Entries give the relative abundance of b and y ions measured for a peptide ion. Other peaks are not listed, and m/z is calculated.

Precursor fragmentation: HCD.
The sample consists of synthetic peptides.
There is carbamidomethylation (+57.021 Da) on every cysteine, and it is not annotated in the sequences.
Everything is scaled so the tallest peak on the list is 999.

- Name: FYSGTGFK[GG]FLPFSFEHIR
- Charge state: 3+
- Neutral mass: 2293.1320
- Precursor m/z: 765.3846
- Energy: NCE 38
175.119 = 130 <y1>
288.203 = 50 <y2>
311.139 = 80 <b2>
398.171 = 20 <b3>
425.262 = 160 <y3>
516.767 = 60 <y8²⁺>
554.305 = 80 <y4>
701.373 = 100 <y5>
788.405 = 280 <y6>
935.473 = 210 <y7>
1002.468 = 30 <b8>
1032.526 = 999 <y8>
1145.610 = 150 <y9>
1292.679 = 170 <y10>
1534.817 = 30 <y11>

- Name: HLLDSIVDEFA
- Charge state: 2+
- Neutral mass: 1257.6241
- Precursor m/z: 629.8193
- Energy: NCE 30
237.123 = 779 <y2>
251.150 = 130 <b2>
364.234 = 100 <b3>
389.727 = 60 <b7²⁺>
447.240 = 140 <b8²⁺>
479.261 = 100 <b4>
481.193 = 20 <y4>
511.761 = 50 <b9²⁺>
566.293 = 190 <b5>
585.295 = 30 <b10²⁺>
679.377 = 559 <b6>
778.446 = 440 <b7>
893.473 = 579 <b8>
1022.515 = 999 <b9>

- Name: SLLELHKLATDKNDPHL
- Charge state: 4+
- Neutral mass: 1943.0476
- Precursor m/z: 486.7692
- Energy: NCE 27
132.102 = 258 <y1>
201.123 = 326 <b2>
269.161 = 101 <y2>
314.207 = 22 <b3>
362.193 = 22 <y6²⁺>
366.214 = 932 <y3>
417.895 = 22 <y11³⁺>
443.250 = 34 <b4>
463.581 = 34 <y12³⁺>
501.276 = 101 <y13³⁺>
505.749 = 11 <y9²⁺>
526.954 = 90 <b14³⁺>
544.290 = 168 <y14³⁺>
562.291 = 67 <y10²⁺>
581.984 = 999 <y15³⁺>
595.283 = 34 <y5>
611.346 = 45 <b11²⁺>
619.679 = 56 <y16³⁺>
626.338 = 56 <y11²⁺>
694.868 = 79 <y12²⁺>
751.410 = 90 <y13²⁺>
815.931 = 45 <y14²⁺>
1010.490 = 11 <y9>

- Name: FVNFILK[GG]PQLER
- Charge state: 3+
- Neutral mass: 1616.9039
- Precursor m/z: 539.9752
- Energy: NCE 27
175.119 = 20 <y1>
247.144 = 130 <b2>
304.162 = 20 <y2>
321.682 = 250 <y5²⁺>
361.187 = 80 <b3>
417.246 = 40 <y3>
442.751 = 170 <y6²⁺>
488.784 = 20 <b7²⁺>
499.293 = 110 <y7²⁺>
508.255 = 60 <b4>
545.304 = 40 <y4>
555.835 = 110 <y8²⁺>
621.340 = 70 <b5>
629.369 = 110 <y9²⁺>
642.357 = 999 <y5>
657.882 = 10 <b10²⁺>
686.391 = 190 <y10²⁺>
734.424 = 60 <b6>
735.925 = 30 <y11²⁺>
884.495 = 110 <y6>
976.561 = 40 <b7>
997.579 = 120 <y7>
1110.663 = 40 <y8>

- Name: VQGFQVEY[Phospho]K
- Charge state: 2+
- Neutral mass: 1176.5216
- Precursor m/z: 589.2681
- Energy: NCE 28
147.113 = 120 <y1>
228.134 = 390 <b2>
285.156 = 120 <b3>
390.142 = 300 <y2>
432.224 = 60 <b4>
519.185 = 260 <y3>
539.734 = 130 <y8²⁺>
618.253 = 280 <y4>
746.312 = 30 <y5>
893.380 = 110 <y6>
950.402 = 999 <y7>

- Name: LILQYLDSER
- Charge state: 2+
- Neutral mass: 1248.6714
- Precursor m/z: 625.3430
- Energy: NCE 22
175.119 = 40 <y1>
227.175 = 929 <b2>
304.162 = 20 <y2>
340.259 = 250 <b3>
391.194 = 110 <y3>
455.717 = 80 <y7²⁺>
468.318 = 170 <b4>
506.221 = 260 <y4>
512.259 = 919 <y8²⁺>
568.801 = 60 <y9²⁺>
619.305 = 420 <y5>
631.381 = 150 <b5>
744.465 = 60 <b6>
782.368 = 829 <y6>
859.492 = 30 <b7>
910.427 = 549 <y7>
1023.511 = 999 <y8>
1136.595 = 30 <y9>

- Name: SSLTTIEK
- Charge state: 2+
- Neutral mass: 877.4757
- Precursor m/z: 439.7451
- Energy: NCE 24
147.113 = 80 <y1>
175.071 = 490 <b2>
276.155 = 100 <y2>
288.155 = 30 <b3>
352.713 = 120 <y6²⁺>
389.203 = 40 <b4>
389.239 = 80 <y3>
396.229 = 30 <y7²⁺>
490.287 = 250 <y4>
591.335 = 999 <y5>
704.419 = 989 <y6>
791.451 = 170 <y7>

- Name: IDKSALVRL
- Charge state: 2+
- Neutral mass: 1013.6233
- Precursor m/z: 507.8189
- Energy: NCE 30
229.118 = 110 <b2>
258.145 = 20 <b5²⁺>
288.203 = 50 <y2>
357.213 = 80 <b3>
387.271 = 80 <y3>
393.763 = 649 <y7²⁺>
442.272 = 160 <b8²⁺>
444.245 = 90 <b4>
451.277 = 669 <y8²⁺>
500.355 = 160 <y4>
515.282 = 30 <b5>
571.393 = 350 <y5>
628.366 = 20 <b6>
658.425 = 999 <y6>
786.520 = 220 <y7>
901.547 = 180 <y8>

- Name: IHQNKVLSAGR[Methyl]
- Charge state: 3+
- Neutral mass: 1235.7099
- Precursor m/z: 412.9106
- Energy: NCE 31
189.135 = 80 <y1>
246.156 = 50 <y2>
251.150 = 300 <b2>
259.158 = 20 <y5²⁺>
311.177 = 30 <b5²⁺>
317.193 = 170 <y3>
360.711 = 130 <b6²⁺>
372.740 = 20 <y7²⁺>
379.209 = 100 <b3>
404.225 = 869 <y4>
493.252 = 60 <b4>
493.791 = 40 <y9²⁺>
517.309 = 999 <y5>
562.320 = 120 <y10²⁺>
616.378 = 230 <y6>
621.347 = 90 <b5>
720.415 = 40 <b6>
744.473 = 50 <y7>
858.516 = 60 <y8>
986.574 = 20 <y9>

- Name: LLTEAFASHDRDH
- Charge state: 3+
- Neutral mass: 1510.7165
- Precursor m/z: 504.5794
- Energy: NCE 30
156.077 = 90 <y1>
227.175 = 190 <b2>
271.104 = 20 <y2>
328.223 = 20 <b3>
340.149 = 20 <y5²⁺>
383.665 = 40 <y6²⁺>
419.184 = 50 <y7²⁺>
427.205 = 60 <y3>
492.718 = 130 <y8²⁺>
528.236 = 320 <y9²⁺>
542.232 = 60 <y4>
592.758 = 150 <y10²⁺>
643.281 = 999 <y11²⁺>
678.831 = 10 <b12²⁺>
679.291 = 80 <y5>
699.823 = 190 <y12²⁺>
766.323 = 140 <y6>
837.360 = 140 <y7>
984.428 = 60 <y8>
1055.465 = 50 <y9>

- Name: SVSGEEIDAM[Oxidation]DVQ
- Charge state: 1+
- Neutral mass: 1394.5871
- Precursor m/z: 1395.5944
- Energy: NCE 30
147.076 = 338 <y1>
187.108 = 147 <b2>
246.145 = 176 <y2>
460.204 = 323 <b5>
508.207 = 573 <y4>
579.244 = 206 <y5>
589.246 = 999 <b6>
817.357 = 426 <b8>
888.395 = 411 <b9>
1150.457 = 500 <b11>

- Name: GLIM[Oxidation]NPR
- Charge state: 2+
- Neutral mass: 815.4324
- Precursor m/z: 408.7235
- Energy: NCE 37
171.113 = 269 <b2>
175.119 = 327 <y1>
272.172 = 519 <y2>
284.197 = 58 <b3>
323.671 = 58 <y5²⁺>
386.215 = 615 <y3>
533.250 = 999 <y4>
646.334 = 384 <y5>

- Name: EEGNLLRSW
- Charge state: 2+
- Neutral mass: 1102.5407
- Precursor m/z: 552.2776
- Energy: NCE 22
205.097 = 160 <y1>
259.092 = 190 <b2>
292.129 = 360 <y2>
316.114 = 20 <b3>
394.724 = 20 <y6²⁺>
423.235 = 50 <y7²⁺>
430.157 = 40 <b4>
448.230 = 799 <y3>
450.233 = 10 <b8²⁺>
487.756 = 30 <y8²⁺>
561.314 = 999 <y4>
656.325 = 30 <b6>
674.398 = 350 <y5>
788.441 = 60 <y6>
812.426 = 90 <b7>
845.463 = 440 <y7>
899.458 = 70 <b8>
974.505 = 20 <y8>

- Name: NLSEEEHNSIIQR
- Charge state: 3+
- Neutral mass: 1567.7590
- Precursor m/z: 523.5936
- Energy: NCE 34
175.119 = 180 <y1>
228.134 = 190 <b2>
303.178 = 150 <y2>
315.166 = 30 <b3>
416.262 = 350 <y3>
434.243 = 310 <y7²⁺>
498.765 = 100 <y8²⁺>
529.346 = 120 <y4>
563.286 = 150 <y9²⁺>
616.378 = 290 <y5>
627.807 = 150 <y10²⁺>
633.802 = 10 <b11²⁺>
671.323 = 999 <y11²⁺>
727.865 = 60 <y12²⁺>
730.421 = 470 <y6>
867.480 = 190 <y7>
996.522 = 60 <y8>
1125.565 = 50 <y9>